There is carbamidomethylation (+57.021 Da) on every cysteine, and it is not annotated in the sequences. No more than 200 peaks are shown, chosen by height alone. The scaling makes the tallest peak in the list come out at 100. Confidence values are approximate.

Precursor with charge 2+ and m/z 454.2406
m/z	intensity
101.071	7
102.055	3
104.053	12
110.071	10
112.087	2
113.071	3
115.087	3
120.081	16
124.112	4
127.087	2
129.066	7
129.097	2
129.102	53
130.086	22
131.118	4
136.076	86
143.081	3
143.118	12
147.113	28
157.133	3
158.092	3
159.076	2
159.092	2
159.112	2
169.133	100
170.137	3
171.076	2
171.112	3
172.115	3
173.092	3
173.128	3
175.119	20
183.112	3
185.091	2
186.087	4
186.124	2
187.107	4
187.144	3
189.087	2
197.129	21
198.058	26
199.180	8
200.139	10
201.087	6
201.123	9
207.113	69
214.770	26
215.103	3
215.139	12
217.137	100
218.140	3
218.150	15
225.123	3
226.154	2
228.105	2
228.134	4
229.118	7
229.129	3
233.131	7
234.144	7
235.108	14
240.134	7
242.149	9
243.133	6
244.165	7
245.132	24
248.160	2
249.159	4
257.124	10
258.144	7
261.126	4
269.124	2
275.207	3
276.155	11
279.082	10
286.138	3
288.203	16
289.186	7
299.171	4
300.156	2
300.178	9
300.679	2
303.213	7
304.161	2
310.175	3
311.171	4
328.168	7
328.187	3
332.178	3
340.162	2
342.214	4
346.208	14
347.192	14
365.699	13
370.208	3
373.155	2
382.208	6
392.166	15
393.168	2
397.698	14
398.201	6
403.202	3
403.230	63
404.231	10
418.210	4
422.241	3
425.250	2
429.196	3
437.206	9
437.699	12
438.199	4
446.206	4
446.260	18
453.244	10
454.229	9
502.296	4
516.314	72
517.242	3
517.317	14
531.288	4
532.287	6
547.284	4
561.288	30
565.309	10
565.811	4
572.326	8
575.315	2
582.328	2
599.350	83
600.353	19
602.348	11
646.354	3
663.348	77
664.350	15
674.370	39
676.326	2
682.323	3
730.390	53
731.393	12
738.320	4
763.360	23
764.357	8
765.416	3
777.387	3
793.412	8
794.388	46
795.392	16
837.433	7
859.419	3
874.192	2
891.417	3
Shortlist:
  IMM(+15.99)LGGAAK (confident)
Theoretical neutral mass: 906.4667 Da; Share of listed intensity explained: 48%; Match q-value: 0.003; Precursor neutral mass: 906.467 Da; Order not shown by the fragments: none
Assigned peaks: 147.11 is y1 | 218.15 is y2 | 289.19 is y3 | 346.21 is y4 | 403.23 is y5 | 516.31 is y6 | 663.35 is y7 | 332.18 is y7²⁺ | 794.39 is y8 | 397.70 is y8²⁺ | 245.13 is b2 | 392.17 is b3 | 129.10 is y1-H2O | 130.09 is y1-NH3 | 200.14 is y2-H2O | 201.12 is y2-NH3 | 599.35 is y7-CH4SO | 300.18 is y7-CH4SO²⁺ | 730.39 is y8-CH4SO | 365.70 is y8-CH4SO²⁺ | 328.17 is b3-CH4SO | 217.14 is a2 | 422.24 is precursor-CH4SO²⁺ | 186.09 is int GGA | 228.13 is int LGG | 257.12 is int GGAA | 299.17 is int LGGA | 104.05 is M immonium | 218.14 is a2 isotope | 300.68 is y7-CH4SO²⁺ isotope | 393.17 is b3 isotope | 398.20 is y8²⁺ isotope | 404.23 is y5 isotope | 517.32 is y6 isotope | 600.35 is y7-CH4SO isotope | 664.35 is y7 isotope | 731.39 is y8-CH4SO isotope | 795.39 is y8 isotope

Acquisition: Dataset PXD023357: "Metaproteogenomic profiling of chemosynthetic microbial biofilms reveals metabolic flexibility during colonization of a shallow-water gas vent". Digestion of the proteins employed trypsin.